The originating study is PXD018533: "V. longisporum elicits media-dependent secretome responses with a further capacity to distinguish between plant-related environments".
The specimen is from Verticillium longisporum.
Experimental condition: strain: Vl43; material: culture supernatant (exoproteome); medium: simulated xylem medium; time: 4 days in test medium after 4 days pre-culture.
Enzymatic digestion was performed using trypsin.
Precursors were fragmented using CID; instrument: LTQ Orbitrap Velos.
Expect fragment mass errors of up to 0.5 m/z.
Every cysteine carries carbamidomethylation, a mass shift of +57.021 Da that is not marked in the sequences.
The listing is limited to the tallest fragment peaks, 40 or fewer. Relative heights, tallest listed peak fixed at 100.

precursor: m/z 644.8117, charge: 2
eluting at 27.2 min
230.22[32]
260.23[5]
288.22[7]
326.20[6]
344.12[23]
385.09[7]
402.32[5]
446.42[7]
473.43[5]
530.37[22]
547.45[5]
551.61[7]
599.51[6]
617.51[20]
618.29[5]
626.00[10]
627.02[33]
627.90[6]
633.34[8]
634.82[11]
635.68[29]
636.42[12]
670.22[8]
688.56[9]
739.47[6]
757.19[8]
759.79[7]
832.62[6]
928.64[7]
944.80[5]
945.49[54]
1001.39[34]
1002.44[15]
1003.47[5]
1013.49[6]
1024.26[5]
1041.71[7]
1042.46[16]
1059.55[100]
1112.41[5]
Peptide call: WTSDDKVINPN
Confidence: confident, 99%
Alternatives: none in contention
Modifications: none
Calculated mass: 1287.6095 Da
Error: -0.5 ppm
Matched intensity: 63%
Cleavages seen: 4 of 10
Neutral mass: 1287.609 Da
Order not fixed by the main ion series: W1-T2, S3-V7, P10-N11
Fragment matches:
230.22[32] "y2"
260.23[5] "a2"
288.22[7] "b2"
326.20[6] "y3-H2O"
344.12[23] "y3"
385.09[7] "none"
402.32[5] "none"
446.42[7] "none"
473.43[5] "none"
530.37[22] "b9²⁺"
547.45[5] "none"
551.61[7] "none"
599.51[6] "none"
617.51[20] "none"
618.29[5] "none"
626.00[10] "none"
627.02[33] "none"
627.90[6] "none"
633.34[8] "none"
634.82[11] "none"
635.68[29] "precursor-H2O²⁺"
636.42[12] "none"
670.22[8] "none"
688.56[9] "none"
739.47[6] "none"
757.19[8] "none"
759.79[7] "none"
832.62[6] "b7"
928.64[7] "b8-NH3"
944.80[5] "none"
945.49[54] "b8"
1001.39[34] "y9"
1002.44[15] "y9 M+1"
1003.47[5] "none"
1013.49[6] "none"
1024.26[5] "none"
1041.71[7] "b9-H2O"
1042.46[16] "b9-NH3"
1059.55[100] "b9"
1112.41[5] "none"